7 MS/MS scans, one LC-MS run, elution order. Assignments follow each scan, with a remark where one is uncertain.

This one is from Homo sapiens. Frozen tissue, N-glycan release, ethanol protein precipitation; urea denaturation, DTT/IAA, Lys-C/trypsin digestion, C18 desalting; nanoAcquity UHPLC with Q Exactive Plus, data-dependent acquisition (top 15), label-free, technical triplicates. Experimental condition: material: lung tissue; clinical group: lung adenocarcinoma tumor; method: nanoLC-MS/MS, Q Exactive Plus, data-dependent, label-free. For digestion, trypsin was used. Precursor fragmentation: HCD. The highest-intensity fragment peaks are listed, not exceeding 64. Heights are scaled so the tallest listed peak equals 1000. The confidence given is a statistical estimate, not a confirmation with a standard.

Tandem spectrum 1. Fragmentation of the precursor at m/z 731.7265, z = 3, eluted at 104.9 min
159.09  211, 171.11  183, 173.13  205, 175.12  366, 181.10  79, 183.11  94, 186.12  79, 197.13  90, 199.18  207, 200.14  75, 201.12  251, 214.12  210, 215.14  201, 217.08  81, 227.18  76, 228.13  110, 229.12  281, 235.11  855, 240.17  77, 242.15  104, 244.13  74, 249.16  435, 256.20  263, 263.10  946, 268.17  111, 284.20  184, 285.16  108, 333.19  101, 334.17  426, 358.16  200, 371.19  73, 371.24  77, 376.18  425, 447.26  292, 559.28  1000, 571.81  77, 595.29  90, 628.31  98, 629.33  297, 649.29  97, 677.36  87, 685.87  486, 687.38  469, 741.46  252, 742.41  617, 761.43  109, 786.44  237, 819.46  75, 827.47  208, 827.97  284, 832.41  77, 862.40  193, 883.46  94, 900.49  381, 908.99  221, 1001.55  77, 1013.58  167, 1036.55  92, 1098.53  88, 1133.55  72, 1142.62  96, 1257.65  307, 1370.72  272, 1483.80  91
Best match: DFLYK(+43.01)IIDELNVKPEGTR - very strong
Modifications: carbamylation on K5 | Calculated mass: 2192.1477 Da | Bonds covered: 14 of 17
Peak labels: 559.28 is y5, 263.10 is b2, 235.11 is a2, 742.41 is y13++, 685.87 is y12++, 687.38 is y6, 376.18 is b3, 900.49 is y8, 175.12 is y1, 1257.65 is y11, 629.33 is y11++, 827.97 is y14++, 229.12 is int. ID, 1370.72 is y12, 201.12 is int. ID-CO, 786.44 is y7, 214.12 is int. NV, 199.18 is int. II-CO, 358.16 is int. IDE, 1013.58 is y9, 228.13 is int. LN, 333.19 is y3, 1142.62 is y10, 883.46 is y8-NH3, 1483.80 is y13, 677.36 is y12-NH3++, 186.12 is int. NV-CO, 571.81 is y10++, 227.18 is int. II, 819.46 is y14-NH3++, 200.14 is int. LN-CO

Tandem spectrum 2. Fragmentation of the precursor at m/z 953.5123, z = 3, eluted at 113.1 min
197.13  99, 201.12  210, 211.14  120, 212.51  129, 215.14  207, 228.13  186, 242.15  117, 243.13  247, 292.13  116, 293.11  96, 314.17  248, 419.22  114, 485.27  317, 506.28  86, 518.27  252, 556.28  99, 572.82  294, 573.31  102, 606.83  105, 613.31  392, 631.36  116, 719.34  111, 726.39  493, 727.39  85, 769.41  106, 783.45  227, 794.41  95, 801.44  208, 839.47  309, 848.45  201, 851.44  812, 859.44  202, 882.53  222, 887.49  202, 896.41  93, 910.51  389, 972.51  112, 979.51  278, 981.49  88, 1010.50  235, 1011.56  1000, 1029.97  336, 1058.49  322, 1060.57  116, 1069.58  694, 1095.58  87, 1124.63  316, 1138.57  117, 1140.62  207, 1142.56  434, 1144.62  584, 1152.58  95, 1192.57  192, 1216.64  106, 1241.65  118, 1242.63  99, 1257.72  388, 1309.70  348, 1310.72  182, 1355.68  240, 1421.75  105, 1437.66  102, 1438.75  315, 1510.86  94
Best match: IEALKDLVFDIYEGQITAILGHSGAGK - very strong
Modifications: none | Calculated mass: 2857.5226 Da | Bonds covered: 18 of 26
Peak labels: 1011.56 is y11, 1144.62 is b10, 726.39 is y8, 613.31 is y7, 910.51 is y10, 1257.72 is b11, 1309.70 is y14, 1124.63 is y12, 1438.75 is y15, 839.47 is y9, 572.82 is b10++, 314.17 is b3, 243.13 is b2, 783.45 is b7, 882.53 is b8, 215.14 is a2, 859.44 is b15-NH3++, 242.15 is int. QI, 419.22 is y5, 1216.64 is y23++, 1421.75 is y15-NH3, 556.28 is y6, 293.11 is int. YE, 1152.58 is y22++, 506.28 is y11++

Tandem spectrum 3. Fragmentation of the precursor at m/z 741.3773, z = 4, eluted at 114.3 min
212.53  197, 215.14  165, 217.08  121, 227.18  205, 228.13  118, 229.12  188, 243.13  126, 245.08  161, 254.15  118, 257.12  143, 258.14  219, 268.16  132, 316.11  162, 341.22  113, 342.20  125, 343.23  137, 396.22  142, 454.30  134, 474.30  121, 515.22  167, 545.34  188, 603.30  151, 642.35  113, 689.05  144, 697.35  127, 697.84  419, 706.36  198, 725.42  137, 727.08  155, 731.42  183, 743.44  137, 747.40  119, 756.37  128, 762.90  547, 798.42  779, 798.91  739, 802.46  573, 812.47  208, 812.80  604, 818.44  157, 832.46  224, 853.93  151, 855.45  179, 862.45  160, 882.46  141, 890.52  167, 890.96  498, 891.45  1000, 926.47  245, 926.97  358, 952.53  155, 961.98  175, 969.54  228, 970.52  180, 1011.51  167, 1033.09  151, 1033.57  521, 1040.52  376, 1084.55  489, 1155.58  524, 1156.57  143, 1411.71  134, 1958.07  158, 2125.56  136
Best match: ILQ(+0.98)AVQAAEDAAGQALQQADHTWATVVR - weak; or ILQAVQ(+0.98)AAEDAAGQALQQADHTWATVVR - weak
Positional isomers that this scan does not fully resolve.
Peak labels under the best match: 798.42 is y14++, 762.90 is y13++, 1155.58 is y10, 890.96 is y16++, 1084.55 is y9, 697.84 is y12-NH3++, 1040.52 is b10, 926.97 is y17++ isotope, 926.47 is y17++, 969.54 is y8, 832.46 is y7, 227.18 is b2, 706.36 is y12++, 545.34 is y5, 731.42 is y6, 961.98 is y18++, 215.14 is int. LQ(+0.98)-CO, 316.11 is int. AED, 245.08 is int. ED, 862.45 is y15++, 853.93 is y15-NH3++, 257.12 is int. QQ, 882.46 is y16-NH3++, 725.42 is b7, 1411.71 is y12, 697.35 is y12-H2O++, 243.13 is int. LQ(+0.98), 217.08 is int. ED-CO, 474.30 is y4, 228.13 is int. VQ

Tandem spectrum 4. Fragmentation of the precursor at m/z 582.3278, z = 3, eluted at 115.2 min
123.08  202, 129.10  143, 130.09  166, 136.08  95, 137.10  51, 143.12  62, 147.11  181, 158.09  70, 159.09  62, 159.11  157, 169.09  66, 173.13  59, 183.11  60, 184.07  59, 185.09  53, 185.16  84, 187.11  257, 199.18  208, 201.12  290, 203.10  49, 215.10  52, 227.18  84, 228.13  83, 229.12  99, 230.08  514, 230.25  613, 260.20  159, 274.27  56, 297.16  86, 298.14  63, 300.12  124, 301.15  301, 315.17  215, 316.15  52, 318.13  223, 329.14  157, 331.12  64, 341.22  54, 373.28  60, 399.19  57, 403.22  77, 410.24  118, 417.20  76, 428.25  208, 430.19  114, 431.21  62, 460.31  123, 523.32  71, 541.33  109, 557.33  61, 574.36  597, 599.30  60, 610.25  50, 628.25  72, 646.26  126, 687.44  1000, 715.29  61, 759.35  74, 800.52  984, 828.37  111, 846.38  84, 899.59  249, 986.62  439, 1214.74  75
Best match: GGN(+0.98)VTTDISVLINSLIK - very strong
Modifications: deamidation on N3 | Calculated mass: 1743.9618 Da | Bonds covered: 14 of 16
Peak labels: 687.44 is y6, 800.52 is y7, 574.36 is y5, 230.08 is b3, 986.62 is y9, 301.15 is a4, 201.12 is int. VT, 187.11 is int. SV, 899.59 is y8, 318.13 is int. TTD, 315.17 is int. INS, 199.18 is int. LI-CO, 428.25 is int. LINS, 147.11 is y1, 130.09 is y1-NH3, 260.20 is y2, 159.11 is int. SV-CO, 329.14 is b4, 129.10 is y1-H2O, 646.26 is b7, 300.12 is int. TTD-H2O, 460.31 is y4, 430.19 is b5, 828.37 is b9-H2O, 229.12 is int. DI, 297.16 is int. INS-H2O, 846.38 is b9, 227.18 is int. LI, 228.13 is int. IN, 417.20 is int. N(+0.98)VTT, 1214.74 is y11, 759.35 is b8, 298.14 is int. N(+0.98)VT-H2O, 557.33 is y5-NH3, 183.11 is int. VT-H2O, 373.28 is y3, 173.13 is int. VT-CO, 341.22 is int. LIN, 185.09 is int. TT-H2O, 316.15 is int. N(+0.98)VT, 215.10 is int. N(+0.98)V, 203.10 is int. TT

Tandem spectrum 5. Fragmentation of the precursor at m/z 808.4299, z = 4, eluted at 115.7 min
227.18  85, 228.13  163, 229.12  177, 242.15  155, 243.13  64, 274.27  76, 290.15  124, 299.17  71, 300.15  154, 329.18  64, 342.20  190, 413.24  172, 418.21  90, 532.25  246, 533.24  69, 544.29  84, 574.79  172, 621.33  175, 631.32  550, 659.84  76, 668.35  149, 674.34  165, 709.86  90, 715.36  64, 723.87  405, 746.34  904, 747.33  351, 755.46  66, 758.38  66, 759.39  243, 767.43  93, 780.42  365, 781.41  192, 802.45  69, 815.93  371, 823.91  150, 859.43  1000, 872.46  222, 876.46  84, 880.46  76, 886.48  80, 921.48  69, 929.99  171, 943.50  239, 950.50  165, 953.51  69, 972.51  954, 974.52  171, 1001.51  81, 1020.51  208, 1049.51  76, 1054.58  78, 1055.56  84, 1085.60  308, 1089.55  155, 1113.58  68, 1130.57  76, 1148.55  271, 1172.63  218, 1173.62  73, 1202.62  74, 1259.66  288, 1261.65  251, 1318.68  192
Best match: LVEAAEAHAQQLGQLALN(+0.98)LSSIILDVNQDR - very strong
Modifications: deamidation on N18 | Calculated mass: 3229.6943 Da | Bonds covered: 21 of 29
Peak labels: 859.43 is y7, 972.51 is y8, 746.34 is y6, 631.32 is y5, 723.87 is b14++, 815.93 is b16++, 780.42 is b15++, 1085.60 is y9, 1259.66 is y11, 1148.55 is b11, 1261.65 is b12, 532.25 is y4, 872.46 is b17++, 1172.63 is y10, 1020.51 is b10, 1318.68 is b13, 342.20 is b3, 229.12 is int. VE, 621.33 is y11-H2O++, 413.24 is b4, 574.79 is b11++, 929.99 is b18++, 242.15 is int. QL, 300.15 is int. VEA, 290.15 is y2, 418.21 is y3, 227.18 is int. II, 1130.57 is b11-H2O, 659.84 is b13++, 299.17 is int. QLG, 921.48 is b18-NH3++, 715.36 is b14-NH3++

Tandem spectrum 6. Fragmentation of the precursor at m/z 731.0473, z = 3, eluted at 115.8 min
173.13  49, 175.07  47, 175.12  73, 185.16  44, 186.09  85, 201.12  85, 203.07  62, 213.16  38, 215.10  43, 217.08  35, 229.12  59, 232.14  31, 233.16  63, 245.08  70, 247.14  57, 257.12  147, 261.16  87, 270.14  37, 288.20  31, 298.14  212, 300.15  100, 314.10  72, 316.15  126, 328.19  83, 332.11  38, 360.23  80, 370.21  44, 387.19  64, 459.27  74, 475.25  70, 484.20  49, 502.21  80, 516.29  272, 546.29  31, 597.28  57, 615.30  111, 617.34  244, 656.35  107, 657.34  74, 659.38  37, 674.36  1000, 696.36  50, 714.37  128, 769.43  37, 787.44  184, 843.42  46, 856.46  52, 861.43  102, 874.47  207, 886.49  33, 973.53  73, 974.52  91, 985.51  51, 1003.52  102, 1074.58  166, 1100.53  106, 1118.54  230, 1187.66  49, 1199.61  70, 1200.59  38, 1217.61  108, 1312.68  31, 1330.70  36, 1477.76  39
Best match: DSLADLVFLVDESLGTGGNLR - very strong
Modifications: none | Calculated mass: 2190.1168 Da | Bonds covered: 18 of 20
Peak labels: 674.36 is y7, 516.29 is y5, 617.34 is y6, 1118.54 is y11, 298.14 is b3-H2O, 874.47 is y9, 787.44 is y8, 714.37 is b7, 316.15 is b3, 615.30 is b6, 1217.61 is y12, 656.35 is y7-H2O, 1100.53 is y11-H2O, 861.43 is b8, 1003.52 is y10, 300.15 is int. LAD, 974.52 is b9, 261.16 is int. FL, 201.12 is int. SL, 328.19 is int. DLV, 502.21 is b5, 360.23 is int. LVF, 459.27 is y4, 175.12 is y1, 314.10 is int. DES-H2O, 475.25 is int. DLVF, 245.08 is int. DE, 1199.61 is y12-H2O, 387.19 is b4, 233.16 is int. FL-CO, 203.07 is b2, 229.12 is int. DL, 597.28 is b6-H2O, 247.14 is int. VF, 856.46 is y9-H2O, 985.51 is y10-H2O, 696.36 is b7-H2O, 173.13 is int. SL-CO, 484.20 is b5-H2O, 175.07 is a2, 843.42 is b8-H2O, 185.16 is int. LV-CO, 215.10 is int. VD, 1477.76 is y14, 213.16 is int. LV, 332.11 is int. DES, 1200.59 is y12-NH3, 769.43 is y8-H2O, 1330.70 is y13, 217.08 is int. ES, 1312.68 is y13-H2O, 288.20 is y2

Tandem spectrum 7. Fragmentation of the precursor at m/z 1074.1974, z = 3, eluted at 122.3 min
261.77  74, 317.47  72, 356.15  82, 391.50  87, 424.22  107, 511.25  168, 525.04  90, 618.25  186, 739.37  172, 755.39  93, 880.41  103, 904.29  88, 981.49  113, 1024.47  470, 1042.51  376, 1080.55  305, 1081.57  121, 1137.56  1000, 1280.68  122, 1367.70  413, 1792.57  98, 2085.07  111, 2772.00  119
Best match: LSHNELADSGIPGN(+0.98)SFNVSSLVELDLSYNK - weak; or LSHNELADSGIPGNSFN(+0.98)VSSLVELDLSYNK - very weak; or LSHNELADSGIPGNSFNVSSLVELDLSYNK isolated at M+1 - very weak
Peak labels under the best match: 1137.56 is b11, 1024.47 is b10, 1367.70 is y12, 1042.51 is y19++, 1080.55 is y9, 618.25 is int. PGN(+0.98)SFN, 739.37 is y6, 511.25 is y4, 1280.68 is y11, 981.49 is y8, 424.22 is y3, 880.41 is b8